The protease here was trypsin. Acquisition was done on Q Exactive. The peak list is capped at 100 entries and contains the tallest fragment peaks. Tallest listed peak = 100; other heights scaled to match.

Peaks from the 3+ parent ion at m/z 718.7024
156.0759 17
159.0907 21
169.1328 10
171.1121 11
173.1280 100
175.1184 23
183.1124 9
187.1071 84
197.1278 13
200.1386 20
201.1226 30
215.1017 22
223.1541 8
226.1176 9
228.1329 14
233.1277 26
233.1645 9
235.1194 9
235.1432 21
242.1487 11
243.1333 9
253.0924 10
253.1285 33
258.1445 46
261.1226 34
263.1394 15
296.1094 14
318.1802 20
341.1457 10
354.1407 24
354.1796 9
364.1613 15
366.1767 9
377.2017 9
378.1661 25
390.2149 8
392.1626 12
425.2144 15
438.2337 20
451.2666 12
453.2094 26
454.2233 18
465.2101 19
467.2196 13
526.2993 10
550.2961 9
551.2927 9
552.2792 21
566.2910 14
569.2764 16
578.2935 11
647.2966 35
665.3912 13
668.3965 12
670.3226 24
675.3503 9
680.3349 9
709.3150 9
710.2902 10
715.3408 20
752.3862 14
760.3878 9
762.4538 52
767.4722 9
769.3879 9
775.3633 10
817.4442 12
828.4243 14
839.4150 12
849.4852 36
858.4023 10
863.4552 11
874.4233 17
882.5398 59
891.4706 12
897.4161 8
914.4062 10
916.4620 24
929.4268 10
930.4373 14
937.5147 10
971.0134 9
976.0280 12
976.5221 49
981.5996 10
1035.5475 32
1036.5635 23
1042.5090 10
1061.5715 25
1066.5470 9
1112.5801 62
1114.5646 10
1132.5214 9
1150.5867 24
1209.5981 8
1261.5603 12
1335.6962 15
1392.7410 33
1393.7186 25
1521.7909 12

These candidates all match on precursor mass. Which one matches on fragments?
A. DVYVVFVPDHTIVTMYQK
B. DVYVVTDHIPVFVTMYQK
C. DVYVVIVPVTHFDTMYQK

DVYVVTDHIPVFVTMYQK, choice B.

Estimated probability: 0.99
Interpreted peaks: a2 187.1071; b2 215.1017; y2-NH3 258.1445; b3 378.1661; y3 438.2337; y4 569.2764; y5 670.3226; y6 769.3879; y7 916.4620; b8 929.4268; b9 1042.5090; y9 1112.5801
Probable second peptide in the scan: TVGLFLQGGKDWSPTLYIR (3+, m/z 717.72): y1 175.1184; b2 201.1226; y3 451.2666; y6 762.4538; y7 849.4852; y9 1150.5867; y11 1335.6962